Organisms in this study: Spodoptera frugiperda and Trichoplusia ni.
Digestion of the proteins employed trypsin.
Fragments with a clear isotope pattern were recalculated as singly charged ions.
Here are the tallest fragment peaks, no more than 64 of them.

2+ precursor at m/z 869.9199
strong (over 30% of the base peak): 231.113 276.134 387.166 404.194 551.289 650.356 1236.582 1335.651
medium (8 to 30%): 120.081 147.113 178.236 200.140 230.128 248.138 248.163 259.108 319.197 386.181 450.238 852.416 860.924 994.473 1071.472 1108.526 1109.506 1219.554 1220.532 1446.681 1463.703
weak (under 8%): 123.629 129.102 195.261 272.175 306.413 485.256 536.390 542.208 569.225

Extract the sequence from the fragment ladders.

A precursor at m/z 869.9199 with charge 2+ means a neutral mass of 1737.825 Da.

We read the y series from the C-terminus, starting from water plus a proton (19.018):
y1 147.113: +128.095 = K
y2 248.163: +101.050 = T
y3 319.197: +71.034 = A
y4 450.238: +131.041 = M
y5 551.289: +101.051 = T
y6 650.356: +99.067 = V
y? 1108.526: +458.170 = a gap that this step does not resolve
y? 1236.582: +128.056 = Q
y? 1335.651: +99.069 = V
y? 1463.703: +128.052 = Q
Taking the last y ion from MH+ leaves 275.13 = a gap consistent with F + Q, or K + M(+15.99)

b-ion series, N-terminus onward, starting at 1.007 (a proton):
b2 276.134: +275.127 = a gap consistent with F + Q, or K + M(+15.99)
b3 404.194: +128.060 = Q

Reading, N- to C-terminus: <275.127>QVQ<458.170>VTMATK (unresolved stretches are given as masses).

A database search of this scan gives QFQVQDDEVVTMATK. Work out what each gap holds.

275.127: QF, 275.127 by calculation
458.170: DDEV, 458.165 by calculation
The whole peptide comes to 1737.824 Da, against 1737.825 measured.

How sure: 99%
Assignments:
147.113 y1
248.163 y2
319.197 y3
450.238 y4
551.289 y5
650.356 y6
1108.526 y10
1236.582 y11
1335.651 y12
1463.703 y13
276.134 b2
404.194 b3
129.102 y1-H2O
1219.554 y11-NH3
1446.681 y13-NH3
259.108 b2-NH3
386.181 b3-H2O
387.166 b3-NH3
485.256 b4-H2O
1071.472 b9-H2O
248.138 a2
860.924 prec-H2O(2+)
120.081 immonium F